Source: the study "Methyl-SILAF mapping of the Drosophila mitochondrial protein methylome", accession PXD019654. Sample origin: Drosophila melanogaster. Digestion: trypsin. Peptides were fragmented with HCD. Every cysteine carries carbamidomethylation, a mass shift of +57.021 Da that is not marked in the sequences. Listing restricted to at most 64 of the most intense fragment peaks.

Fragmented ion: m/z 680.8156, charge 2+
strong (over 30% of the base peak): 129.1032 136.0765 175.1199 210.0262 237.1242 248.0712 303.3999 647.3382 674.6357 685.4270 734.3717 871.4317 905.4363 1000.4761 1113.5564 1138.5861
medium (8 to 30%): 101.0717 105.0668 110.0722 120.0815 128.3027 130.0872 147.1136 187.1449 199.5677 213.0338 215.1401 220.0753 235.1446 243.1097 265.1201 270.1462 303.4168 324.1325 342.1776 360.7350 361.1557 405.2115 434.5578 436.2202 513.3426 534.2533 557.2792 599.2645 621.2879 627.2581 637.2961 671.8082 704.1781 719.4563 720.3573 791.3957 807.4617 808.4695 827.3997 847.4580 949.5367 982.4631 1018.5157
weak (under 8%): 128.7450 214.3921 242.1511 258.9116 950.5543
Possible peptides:
1. SCLEHSLETER: confident
Calculated mass: 1359.6089 Da
Backbone bonds with an ion: 9 of 10
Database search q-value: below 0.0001
Organism: Drosophila melanogaster
Stretches of unproven order: T9-E10
Fragment ions: 110.0722 immonium H; 175.1199 y1; 220.0753 a2; 248.0712 b2; 361.1557 b3; 405.2115 y3; 436.2202 y7^2+; 534.2533 y4; 557.2792 y9^2+; 599.2645 a5; 627.2581 b5; 637.2961 y10^2+; 647.3382 y5; 671.8082 parent-H2O^2+; 734.3717 y6; 871.4317 y7; 982.4631 y8-H2O; 1000.4761 y8; 1113.5564 y9